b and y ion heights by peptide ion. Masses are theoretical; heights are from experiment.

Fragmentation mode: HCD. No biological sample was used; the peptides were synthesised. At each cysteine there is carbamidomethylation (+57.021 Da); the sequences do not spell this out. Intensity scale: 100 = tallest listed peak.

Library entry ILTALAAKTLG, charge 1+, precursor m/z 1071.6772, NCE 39
  227.18 100 "b2"
  328.22 82 "b3"
  399.26 93 "b4"
  418.27 28 "y4"
  489.30 7 "y5"
  512.34 14 "b5"
  583.38 10 "b6"
  883.56 10 "b9"

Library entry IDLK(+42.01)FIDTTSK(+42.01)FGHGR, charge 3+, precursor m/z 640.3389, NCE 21
  229.12 22 "b2"
  232.14 2 "y2"
  342.20 8 "b3"
  426.22 5 "y4"
  466.24 2 "y8^2+"
  512.31 17 "b4"
  516.76 6 "y9^2+"
  573.29 4 "y5"
  574.28 17 "y10^2+"
  630.82 32 "y11^2+"
  659.38 7 "b5"
  704.35 100 "y12^2+"
  743.39 2 "y6"
  772.46 3 "b6"
  789.41 52 "y13^2+"
  845.95 49 "y14^2+"
  887.49 2 "b7"
  903.46 40 "y15^2+"
  1032.52 1 "y9"
  1147.55 2 "y10"

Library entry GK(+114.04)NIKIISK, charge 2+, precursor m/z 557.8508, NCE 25
  147.11 30 "y1"
  234.14 92 "y2"
  300.17 22 "b2"
  347.23 31 "y3"
  414.21 13 "b3"
  441.28 7 "b7^2+"
  460.31 22 "y4"
  484.80 8 "b8^2+"
  527.29 21 "b4"
  529.34 37 "y8^2+"
  588.41 21 "y5"
  655.39 12 "b5"
  701.49 13 "y6"
  768.47 38 "b6"
  815.53 63 "y7"
  881.56 100 "b7"
  968.59 38 "b8"

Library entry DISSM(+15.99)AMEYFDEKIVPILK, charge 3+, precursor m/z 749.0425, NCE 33
  147.11 30 "y1"
  229.12 54 "b2"
  260.20 32 "y2"
  316.15 11 "b3"
  470.33 100 "y4"
  569.40 22 "y5"
  601.36 8 "y10^2+"
  682.49 16 "y6"
  682.89 16 "y11^2+"
  747.42 16 "y12^2+"
  810.58 11 "y7"
  812.94 30 "y13^2+"
  848.45 35 "y14^2+"
  921.97 11 "y15^2+"
  939.62 14 "y8"
  965.49 8 "y16^2+"
  1009.00 19 "y17^2+"
  1054.65 19 "y9"
  1201.72 22 "y10"
  1364.78 19 "y11"
  1493.82 8 "y12"

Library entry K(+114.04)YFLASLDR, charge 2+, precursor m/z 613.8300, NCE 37
  175.12 30 "y1"
  290.15 4 "y2"
  403.23 3 "y3"
  406.21 7 "b2"
  490.26 17 "y4"
  553.28 11 "b3"
  561.30 36 "y5"
  666.36 2 "b4"
  674.38 40 "y6"
  821.45 100 "y7"
  984.51 38 "y8"

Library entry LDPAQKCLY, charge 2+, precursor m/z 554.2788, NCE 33
  182.08 52 "y1"
  229.12 17 "b2"
  295.17 7 "y2"
  326.17 2 "b3"
  391.70 2 "y6^2+"
  407.20 3 "b7^2+"
  440.22 100 "y7^2+"
  455.20 5 "y3"
  497.74 2 "y8^2+"
  525.27 4 "b5"
  583.29 15 "y4"
  711.35 13 "y5"
  782.39 21 "y6"
  813.39 8 "b7"
  879.44 28 "y7"
  926.48 3 "b8"
  994.47 2 "y8"

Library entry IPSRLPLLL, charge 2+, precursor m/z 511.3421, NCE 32
  132.10 26 "y1"
  211.14 7 "b2"
  245.19 25 "y2"
  284.18 3 "b5^2+"
  332.71 37 "b6^2+"
  389.25 29 "b7^2+"
  445.79 2 "b8^2+"
  454.28 11 "b4"
  454.80 22 "y8^2+"
  567.36 13 "b5"
  664.41 47 "b6"
  777.50 100 "b7"
  811.54 24 "y7"
  890.58 24 "b8"
  908.59 68 "y8"

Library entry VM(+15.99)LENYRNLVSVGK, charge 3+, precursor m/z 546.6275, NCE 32
  147.11 20 "y1"
  204.13 59 "y2"
  247.11 35 "b2"
  303.20 16 "y3"
  360.20 3 "b3"
  390.23 31 "y4"
  436.77 2 "y8^2+"
  489.30 7 "y5"
  518.30 4 "y9^2+"
  518.75 2 "b8^2+"
  575.32 16 "y10^2+"
  639.84 31 "y11^2+"
  696.39 100 "y12^2+"
  716.43 2 "y7"
  746.38 1 "b13^2+"
  769.90 35 "y13^2+"
  1149.57 5 "b9"
  1278.68 1 "y11"
  1335.67 2 "b11"

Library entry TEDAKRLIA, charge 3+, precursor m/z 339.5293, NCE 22
  203.14 2 "y2"
  231.10 12 "b2"
  300.71 3 "y5^2+"
  336.23 49 "y6^2+"
  346.12 9 "b3"
  393.75 71 "y7^2+"
  407.72 1 "b7^2+"
  458.27 100 "y8^2+"
  464.27 2 "b8^2+"
  472.32 4 "y4"
  600.42 3 "y5"
  671.46 3 "y6"

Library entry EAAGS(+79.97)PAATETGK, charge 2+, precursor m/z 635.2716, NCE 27
  147.11 4 "y1"
  201.09 24 "b2"
  204.13 13 "y2"
  272.12 8 "b3"
  305.18 21 "y3"
  329.15 4 "b4"
  387.70 9 "y8^2+"
  434.22 12 "y4"
  535.27 29 "y5"
  570.75 8 "y12^2+"
  606.31 36 "y6"
  677.35 17 "y7"
  774.40 100 "y8"
  941.40 12 "y9"
  998.42 28 "y10"
  1069.46 19 "y11"